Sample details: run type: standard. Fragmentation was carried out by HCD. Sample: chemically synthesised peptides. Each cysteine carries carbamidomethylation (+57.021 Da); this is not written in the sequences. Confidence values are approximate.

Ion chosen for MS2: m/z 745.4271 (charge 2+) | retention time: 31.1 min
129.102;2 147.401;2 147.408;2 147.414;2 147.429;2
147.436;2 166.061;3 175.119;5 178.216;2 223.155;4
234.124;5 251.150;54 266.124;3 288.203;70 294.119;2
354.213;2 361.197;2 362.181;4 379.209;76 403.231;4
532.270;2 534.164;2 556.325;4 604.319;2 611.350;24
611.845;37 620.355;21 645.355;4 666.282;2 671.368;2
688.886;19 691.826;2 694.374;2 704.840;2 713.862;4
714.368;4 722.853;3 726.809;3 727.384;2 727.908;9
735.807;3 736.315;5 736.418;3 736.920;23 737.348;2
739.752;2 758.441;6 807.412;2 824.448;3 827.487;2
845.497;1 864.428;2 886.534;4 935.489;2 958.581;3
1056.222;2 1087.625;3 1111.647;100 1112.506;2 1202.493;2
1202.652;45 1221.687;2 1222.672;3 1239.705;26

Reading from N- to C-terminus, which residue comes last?
Arginine [R].

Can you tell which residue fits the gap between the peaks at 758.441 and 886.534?
Subtraction gives 128.093, which matches the residue mass of lysine (K) (128.095).

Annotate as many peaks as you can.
{"175.119": "y1+", "288.203": "y2+", "403.231": "y3+", "532.270": "y4+", "645.355": "y5+", "758.441": "y6+", "886.534": "y7+", "1111.647": "y9+", "556.325": "y9++", "1239.705": "y10+", "620.355": "y10++", "688.886": "y11++", "251.150": "b2+", "379.209": "b3+", "604.319": "b5+", "845.497": "b7+", "958.581": "b8+", "1087.625": "b9+", "1202.652": "b10+", "1221.687": "y10-H2O+", "1222.672": "y10-NH3+", "611.350": "y10-H2O++", "611.845": "y10-NH3++", "361.197": "b3-H2O+", "362.181": "b3-NH3+", "827.487": "b7-H2O+", "223.155": "a2+", "736.418": "p-H2O++", "736.920": "p-NH3++", "266.124": "internal-HQ", "354.213": "internal-PQK"}

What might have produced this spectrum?
LHQPQKLLEDLR [99%]